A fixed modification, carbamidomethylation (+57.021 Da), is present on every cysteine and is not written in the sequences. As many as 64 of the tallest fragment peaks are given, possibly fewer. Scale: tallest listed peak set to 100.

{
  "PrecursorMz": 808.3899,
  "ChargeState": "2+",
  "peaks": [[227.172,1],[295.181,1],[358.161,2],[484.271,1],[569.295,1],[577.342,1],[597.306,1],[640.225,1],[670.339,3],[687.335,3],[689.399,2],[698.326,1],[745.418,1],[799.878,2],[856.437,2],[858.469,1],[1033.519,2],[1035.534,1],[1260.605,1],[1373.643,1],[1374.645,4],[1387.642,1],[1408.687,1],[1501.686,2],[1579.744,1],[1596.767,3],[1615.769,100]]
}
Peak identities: 577.342 (y5), 1373.643 (y12), 687.335 (y12++), 358.161 (b3 +LED), 640.225 (b5 +ME[Cation:Na]), 799.878 (precursor-NH3++), 1615.769 (precursor)
Candidate: LEDMEQALSPSVFK + a sodium ion in place of a proton (+21.982 Da) (site open) (40%)
Precursor neutral mass: 1614.765 Da

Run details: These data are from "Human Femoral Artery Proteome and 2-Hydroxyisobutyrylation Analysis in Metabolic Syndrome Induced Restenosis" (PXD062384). organism=Homo sapiens. Digestion: trypsin. Acquired on timsTOF Pro. Multiply charged fragments may be listed at their singly charged m/z, since the data were charge-deconvoluted.